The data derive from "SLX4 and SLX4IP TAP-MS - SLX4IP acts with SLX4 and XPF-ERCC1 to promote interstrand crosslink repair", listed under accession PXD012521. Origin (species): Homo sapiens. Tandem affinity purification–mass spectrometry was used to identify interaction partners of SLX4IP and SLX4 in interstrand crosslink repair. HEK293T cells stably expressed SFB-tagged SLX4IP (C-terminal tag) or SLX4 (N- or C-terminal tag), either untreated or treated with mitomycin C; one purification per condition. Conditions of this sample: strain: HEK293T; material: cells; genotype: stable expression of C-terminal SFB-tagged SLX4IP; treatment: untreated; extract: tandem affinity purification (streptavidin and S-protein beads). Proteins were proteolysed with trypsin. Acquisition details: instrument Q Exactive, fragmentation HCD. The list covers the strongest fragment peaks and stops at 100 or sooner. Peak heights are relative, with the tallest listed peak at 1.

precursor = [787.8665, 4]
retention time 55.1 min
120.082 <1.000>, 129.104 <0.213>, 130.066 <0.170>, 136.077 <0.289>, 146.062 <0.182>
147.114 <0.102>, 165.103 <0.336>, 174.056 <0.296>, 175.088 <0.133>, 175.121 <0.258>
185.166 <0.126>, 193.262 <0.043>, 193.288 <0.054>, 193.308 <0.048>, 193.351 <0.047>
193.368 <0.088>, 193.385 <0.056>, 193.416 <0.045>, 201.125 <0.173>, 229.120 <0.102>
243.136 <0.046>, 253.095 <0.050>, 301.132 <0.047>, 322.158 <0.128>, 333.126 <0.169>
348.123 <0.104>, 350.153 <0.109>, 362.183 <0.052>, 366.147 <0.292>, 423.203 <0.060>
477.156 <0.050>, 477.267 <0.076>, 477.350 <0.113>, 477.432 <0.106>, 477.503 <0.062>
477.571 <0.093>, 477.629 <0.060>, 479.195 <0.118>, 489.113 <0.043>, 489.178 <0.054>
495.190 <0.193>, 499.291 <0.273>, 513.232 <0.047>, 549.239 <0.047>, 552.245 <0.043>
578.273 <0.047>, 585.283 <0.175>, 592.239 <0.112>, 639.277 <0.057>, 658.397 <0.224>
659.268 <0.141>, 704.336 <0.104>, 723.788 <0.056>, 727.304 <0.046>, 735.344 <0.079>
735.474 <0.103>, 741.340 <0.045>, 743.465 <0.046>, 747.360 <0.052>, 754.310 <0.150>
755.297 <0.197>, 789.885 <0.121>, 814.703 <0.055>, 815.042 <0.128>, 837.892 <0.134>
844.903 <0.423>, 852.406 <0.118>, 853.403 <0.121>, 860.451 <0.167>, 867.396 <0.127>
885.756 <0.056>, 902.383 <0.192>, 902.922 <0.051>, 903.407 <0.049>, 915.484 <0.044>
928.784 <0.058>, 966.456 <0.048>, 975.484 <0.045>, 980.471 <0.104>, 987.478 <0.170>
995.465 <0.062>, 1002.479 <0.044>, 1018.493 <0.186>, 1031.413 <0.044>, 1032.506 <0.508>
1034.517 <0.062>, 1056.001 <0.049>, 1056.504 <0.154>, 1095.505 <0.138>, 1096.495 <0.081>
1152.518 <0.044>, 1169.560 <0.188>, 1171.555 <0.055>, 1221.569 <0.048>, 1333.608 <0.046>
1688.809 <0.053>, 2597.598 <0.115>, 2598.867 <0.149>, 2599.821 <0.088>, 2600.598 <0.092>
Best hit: FW[+31.9898]EVISDEHGIDPTGTYHGDSDLQLER (confidence 90%)
Mods: dioxidation on W2
Chemical formula: C137H198N36O50
Theoretical neutral mass: 3147.4058 Da
Bond coverage: 14 of 26
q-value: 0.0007
Measured neutral mass: 3147.437 Da
Order not shown by the fragments: F1-W2, S6-D7, G10-D12, P13-Y17, S21-D22, L23-E26
Assignments:
120.082 immonium F
136.077 immonium Y
175.121 y1
366.147 b2
423.203 internal HGID
495.190 b3
585.283 y10(2+)
658.397 y5
704.336 y19(3+)
747.360 y20(3+)
814.703 y22(3+)
815.042 y22(3+) isotope
844.903 y15(2+)
852.406 y23(3+)
860.451 y7
975.484 y8
987.478 y18(2+)
1032.506 y9
1056.001 y19(2+)
1152.518 y10-NH3
1169.560 y10
1221.569 y22(2+)
1688.809 y15